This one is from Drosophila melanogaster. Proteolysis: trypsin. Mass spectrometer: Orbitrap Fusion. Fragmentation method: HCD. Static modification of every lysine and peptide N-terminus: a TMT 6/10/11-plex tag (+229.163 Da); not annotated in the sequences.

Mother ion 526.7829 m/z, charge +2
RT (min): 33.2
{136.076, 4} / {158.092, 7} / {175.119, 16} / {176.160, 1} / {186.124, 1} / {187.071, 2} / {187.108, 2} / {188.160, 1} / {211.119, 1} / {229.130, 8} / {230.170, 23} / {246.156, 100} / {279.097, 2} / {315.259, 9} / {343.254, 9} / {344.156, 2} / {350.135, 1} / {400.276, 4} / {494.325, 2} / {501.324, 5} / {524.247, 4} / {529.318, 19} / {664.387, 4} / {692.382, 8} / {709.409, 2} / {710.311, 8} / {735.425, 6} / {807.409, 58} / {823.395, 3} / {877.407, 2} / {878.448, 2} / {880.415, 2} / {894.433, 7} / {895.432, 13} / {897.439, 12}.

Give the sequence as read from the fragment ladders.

A precursor at m/z 526.7829 with charge 2+ means a neutral mass of 1051.551 Da.

Reading the y ions from the C-terminus, with water plus a proton (19.018) as the start:
y1 175.119: +156.101 = R
y2 246.156: +71.037 = A
y4 524.247: +278.091 = a gap consistent with D + Y, or F + M, or M + M(+15.99)
y? 710.311: +186.064 = a gap consistent with W, or A + D, or E + G
Gap between the last y ion and the whole peptide (MH+): 342.25 = L/I with the terminal +229.16

b series from the N-terminal end, starting value H+ (1.007):
b1 343.254: +342.247 = L/I with the terminal +229.16
b2 400.276: +57.022 = G
b3 529.318: +129.042 = E
b4 692.382: +163.064 = Y
b5 807.409: +115.027 = D
b6 878.448: +71.039 = A
From the final b ion to the whole peptide (MH+ minus water): 156.10 = R

The match is IGEYDAR (calculated mass 1051.550 Da). These steps cannot tell L from I.

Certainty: 99%
Fragment annotation:
ion	m/z
Imm-Y	136.08
y1-NH3	158.09
y1	175.12
int GE	187.07
y2-NH3	229.13
whole tag	230.17
y2	246.16
int YD	279.10
a1	315.26
b1	343.25
y3-NH3	344.16
int GEY	350.14
b2	400.28
a3	501.32
y4	524.25
b3	529.32
a4	664.39
b4	692.38
y6	710.31
b5	807.41
b6	878.45